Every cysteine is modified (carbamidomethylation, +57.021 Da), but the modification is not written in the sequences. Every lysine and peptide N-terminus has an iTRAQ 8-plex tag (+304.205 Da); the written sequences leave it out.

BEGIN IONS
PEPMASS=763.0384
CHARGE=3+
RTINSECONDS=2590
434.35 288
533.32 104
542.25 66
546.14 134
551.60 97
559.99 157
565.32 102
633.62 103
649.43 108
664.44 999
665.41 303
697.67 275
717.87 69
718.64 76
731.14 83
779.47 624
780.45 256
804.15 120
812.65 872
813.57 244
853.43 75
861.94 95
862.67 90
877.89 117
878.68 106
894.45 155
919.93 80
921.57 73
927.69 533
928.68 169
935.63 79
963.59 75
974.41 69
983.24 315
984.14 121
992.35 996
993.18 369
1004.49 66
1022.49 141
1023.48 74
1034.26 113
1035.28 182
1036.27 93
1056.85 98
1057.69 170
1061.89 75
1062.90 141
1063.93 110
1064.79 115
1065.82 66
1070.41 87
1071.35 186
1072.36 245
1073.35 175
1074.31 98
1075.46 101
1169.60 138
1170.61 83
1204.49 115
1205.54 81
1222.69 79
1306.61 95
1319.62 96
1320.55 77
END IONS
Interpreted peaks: b1 = 434.35, b2 = 533.32, b10^3 = 542.25, b6^2 = 559.99, y4 = 565.32, b7^2 = 633.62, y5 = 664.44, y5+i = 665.41, b8^2 = 697.67, y11^2 = 718.64, y6 = 779.47, y6+i = 780.45, b10^2 = 812.65, b11^2 = 861.94, y13^2 = 877.89, y7 = 894.45, y14^2 = 927.69, b12^2 = 935.63, b5-H2O = 963.59, b13^2 = 992.35, y8-H2O = 1004.49, y8 = 1022.49, y8+i = 1023.48, y9 = 1169.60, y9+i = 1170.61, y10 = 1306.61
Rank 1: EVYREHFQDDVFNER
Confidence: 0.99
Molecular formula: C94[13C]7H147N28[15N]O32; Monoisotopic mass: 2286.0972 Da; Precursor mass error: -1.7 ppm; Explained intensity: 59%; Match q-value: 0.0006; Measured neutral mass: 2286.093 Da; Order taken from the database: Y3-R4, E14-R15

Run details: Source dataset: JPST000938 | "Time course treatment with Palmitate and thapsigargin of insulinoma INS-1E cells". Origin (species): Rattus rattus. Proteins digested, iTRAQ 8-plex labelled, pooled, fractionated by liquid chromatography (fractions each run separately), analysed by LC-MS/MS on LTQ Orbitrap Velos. Sample conditions: material: INS-1E insulinoma cells; strain: INS-1E. Enzymatic digestion was performed using trypsin. Instrument: LTQ Orbitrap Velos; fragmentation: CID. Fragment masses are of low resolution, good to about 0.5 m/z.